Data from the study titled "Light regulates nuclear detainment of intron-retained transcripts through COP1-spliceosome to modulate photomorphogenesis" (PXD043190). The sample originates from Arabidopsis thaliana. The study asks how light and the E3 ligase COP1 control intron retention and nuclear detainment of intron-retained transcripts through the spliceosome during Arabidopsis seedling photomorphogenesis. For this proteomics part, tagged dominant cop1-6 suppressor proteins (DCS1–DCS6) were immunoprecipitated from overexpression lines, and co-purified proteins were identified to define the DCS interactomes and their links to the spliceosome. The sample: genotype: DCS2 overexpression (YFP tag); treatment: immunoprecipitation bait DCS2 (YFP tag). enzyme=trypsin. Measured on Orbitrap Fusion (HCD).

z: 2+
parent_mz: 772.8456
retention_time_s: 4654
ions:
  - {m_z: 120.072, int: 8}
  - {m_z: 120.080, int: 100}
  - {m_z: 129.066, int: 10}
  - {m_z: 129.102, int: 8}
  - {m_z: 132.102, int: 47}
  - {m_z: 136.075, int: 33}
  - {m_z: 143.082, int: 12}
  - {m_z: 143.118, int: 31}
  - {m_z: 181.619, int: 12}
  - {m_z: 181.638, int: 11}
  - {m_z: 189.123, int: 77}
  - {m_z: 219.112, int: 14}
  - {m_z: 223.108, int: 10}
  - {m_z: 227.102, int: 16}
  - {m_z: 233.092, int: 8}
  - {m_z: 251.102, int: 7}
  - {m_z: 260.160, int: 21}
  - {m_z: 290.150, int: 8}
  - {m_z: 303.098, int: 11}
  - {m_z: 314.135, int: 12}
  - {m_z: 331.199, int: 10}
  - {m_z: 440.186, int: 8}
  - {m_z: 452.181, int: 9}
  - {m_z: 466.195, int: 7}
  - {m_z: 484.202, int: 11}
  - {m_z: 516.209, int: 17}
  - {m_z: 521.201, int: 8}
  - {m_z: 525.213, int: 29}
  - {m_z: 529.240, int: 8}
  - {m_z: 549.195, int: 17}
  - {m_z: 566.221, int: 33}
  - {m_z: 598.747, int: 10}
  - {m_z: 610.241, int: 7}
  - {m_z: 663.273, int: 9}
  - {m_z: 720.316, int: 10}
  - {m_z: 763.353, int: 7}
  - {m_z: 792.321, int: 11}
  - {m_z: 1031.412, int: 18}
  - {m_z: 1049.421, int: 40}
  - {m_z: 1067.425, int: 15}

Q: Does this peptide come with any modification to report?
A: No reportable modification.

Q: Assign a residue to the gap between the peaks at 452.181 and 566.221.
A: The observed gap, 114.040, agrees with the residue mass of asparagine (N), 114.043.

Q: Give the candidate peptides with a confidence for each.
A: YSSNNPESSTFAAGL (confidence 0.99)

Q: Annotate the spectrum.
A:
imm. F 120.080
y2 189.123
y1 132.102
b10-H2O 1049.421
b5 566.221
imm. Y 136.075
y3 260.160
b5-NH3 549.195
PE internal 227.102
b10 1067.425
FA internal 219.112
AA internal 143.082
PES internal 314.135
b7 792.321
AG internal 129.066
a2 223.108
y4 331.199
b6 663.273
b4 452.181
b2-H2O 233.092
FAA internal 290.150
b2 251.102

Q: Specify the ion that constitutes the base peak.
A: That's imm. F at m/z 120.080, in other words the immonium ion of phenylalanine.